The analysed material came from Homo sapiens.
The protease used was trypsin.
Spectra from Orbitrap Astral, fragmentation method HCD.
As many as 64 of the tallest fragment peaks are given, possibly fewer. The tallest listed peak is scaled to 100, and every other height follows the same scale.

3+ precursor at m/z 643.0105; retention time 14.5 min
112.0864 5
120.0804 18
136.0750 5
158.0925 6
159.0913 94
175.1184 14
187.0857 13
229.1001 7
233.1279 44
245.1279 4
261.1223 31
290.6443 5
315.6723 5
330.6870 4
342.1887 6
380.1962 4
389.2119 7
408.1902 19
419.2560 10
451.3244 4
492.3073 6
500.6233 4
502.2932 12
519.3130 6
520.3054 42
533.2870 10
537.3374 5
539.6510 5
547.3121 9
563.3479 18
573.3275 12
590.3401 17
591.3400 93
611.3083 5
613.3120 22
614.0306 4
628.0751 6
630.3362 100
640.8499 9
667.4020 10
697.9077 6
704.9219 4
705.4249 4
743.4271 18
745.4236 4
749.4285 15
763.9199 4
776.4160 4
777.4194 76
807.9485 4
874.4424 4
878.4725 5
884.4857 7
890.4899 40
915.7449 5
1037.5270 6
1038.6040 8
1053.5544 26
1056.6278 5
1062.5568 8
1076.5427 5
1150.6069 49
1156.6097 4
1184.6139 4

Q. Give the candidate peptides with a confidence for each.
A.
1) [TMTpro]-NTAWPYFLPMLNR [99%]

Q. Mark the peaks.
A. y(5) (630.3362); imm(W) (159.0913); b(3) (591.3400); b(4) (777.4194); y(9) (1150.6069); internal PY-CO (233.1279); b(2) (520.3054); y(7) (890.4899); internal PY (261.1223); y(8) (1053.5544); y(5)-NH3 (613.3120); internal PYF (408.1902); y(6) (743.4271); imm(F) (120.0804); a(3) (563.3479); a(4) (749.4285); y(1) (175.1184); b(3)-H2O (573.3275); b(2)-H2O (502.2932); y(4) (533.2870); b(1) (419.2560); internal PM (229.1001); a(2) (492.3073); b(6) (1037.5270); y(1)-NH3 (158.0925); y(5) 2+ (315.6723); imm(R-NH3) (112.0864); imm(Y) (136.0750); a(7) (1156.6097); b(7) (1184.6139)

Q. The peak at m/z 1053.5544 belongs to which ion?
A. The peak at m/z 1053.5544 is y(8): the last 8 residues (YFLPMLNR), charge 1+.

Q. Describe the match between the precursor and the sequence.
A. The deviation from the calculated m/z of 643.0122 is -2.6 ppm.

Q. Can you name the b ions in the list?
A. b1, b2, b3, b4, b6 and b7.